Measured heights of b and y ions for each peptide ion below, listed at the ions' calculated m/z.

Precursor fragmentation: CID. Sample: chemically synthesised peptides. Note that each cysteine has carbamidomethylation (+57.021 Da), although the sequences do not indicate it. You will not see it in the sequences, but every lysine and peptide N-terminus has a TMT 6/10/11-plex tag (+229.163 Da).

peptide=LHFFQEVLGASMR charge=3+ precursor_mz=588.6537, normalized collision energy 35
<pre>
306.159[20] [y2]
314.194[60] [b3++]
317.671[20] [y6++]
343.254[30] [b1]
387.729[80] [b4++]
393.191[70] [y3]
451.758[280] [b5++]
464.229[100] [y4]
480.313[140] [b2]
495.755[40] [y9++]
516.279[999] [b6++]
521.250[729] [y5]
565.813[689] [b7++]
569.290[50] [y10++]
622.355[330] [b8++]
627.382[90] [b3]
634.334[509] [y6]
642.824[20] [y11++]
650.866[150] [b9++]
686.385[50] [b10++]
729.901[20] [b11++]
733.403[180] [y7]
774.450[110] [b4]
795.421[10] [b12++]
862.445[140] [y8]
902.509[20] [b5]
990.504[60] [y9]
1031.551[10] [b6]
</pre>

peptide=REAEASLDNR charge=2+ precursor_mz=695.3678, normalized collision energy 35
<pre>
289.162[490] [y2]
386.271[50] [b1]
404.189[30] [y3]
438.215[10] [y8++]
502.736[20] [y9++]
515.314[50] [b2]
551.291[150] [b8++]
586.351[50] [b3]
604.305[20] [y5]
608.312[90] [b9++]
675.342[220] [y6]
715.394[90] [b4]
786.431[20] [b5]
804.385[30] [y7]
873.463[10] [b6]
875.422[40] [y8]
986.547[70] [b7]
1004.464[80] [y9]
1101.574[999] [b8]
1215.617[60] [b9]
</pre>

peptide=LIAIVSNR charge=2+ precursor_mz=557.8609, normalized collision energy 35
<pre>
175.119[200] [y1]
238.135[30] [y4++]
289.162[30] [y2]
343.254[729] [b1]
376.194[100] [y3]
456.338[490] [b2]
475.262[180] [y4]
527.375[599] [b3]
588.346[220] [y5]
640.460[749] [b4]
659.383[659] [y6]
739.528[679] [b5]
772.468[999] [y7]
826.560[210] [b6]
940.603[220] [b7]
</pre>

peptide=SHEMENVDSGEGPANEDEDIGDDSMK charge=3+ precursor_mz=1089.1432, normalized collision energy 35
<pre>
317.202[40] [b1]
355.191[20] [y4++]
357.676[10] [b4++]
376.276[130] [y1]
441.215[30] [y6++]
454.261[40] [b2]
507.316[40] [y2]
528.753[60] [b7++]
583.304[80] [b3]
594.348[180] [y3]
629.782[60] [b9++]
677.306[20] [y10++]
709.375[120] [y4]
714.344[150] [b4]
722.814[200] [b11++]
751.325[50] [b12++]
799.851[40] [b13++]
824.402[100] [y5]
834.367[40] [y13++]
835.370[70] [b14++]
843.387[110] [b5]
881.424[999] [y6]
882.893[500] [y14++]
892.391[80] [b15++]
911.404[360] [y15++]
957.430[380] [b6]
994.508[350] [y7]
1004.436[60] [y17++]
1014.426[340] [b17++]
1047.952[260] [y18++]
1056.498[330] [b7]
1078.947[170] [b18++]
1109.535[160] [y8]
1136.461[460] [b19++]
1155.000[50] [y20++]
1171.525[330] [b8]
1193.003[500] [b20++]
1212.021[20] [y21++]
1221.514[220] [b21++]
1238.577[100] [y9]
1258.557[60] [b9]
1276.543[40] [y22++]
1279.027[120] [b22++]
1315.579[100] [b10]
1336.541[140] [b23++]
1342.063[130] [y23++]
1353.604[160] [y10]
1380.057[50] [b24++]
1406.584[10] [y24++]
1444.621[240] [b11]
1445.577[470] [b25++]
1482.647[160] [y11]
1501.643[160] [b12]
1596.690[80] [y12]
1598.695[30] [b13]
1667.727[50] [y13]
1669.733[30] [b14]
1764.780[50] [y14]
1821.801[50] [y15]
</pre>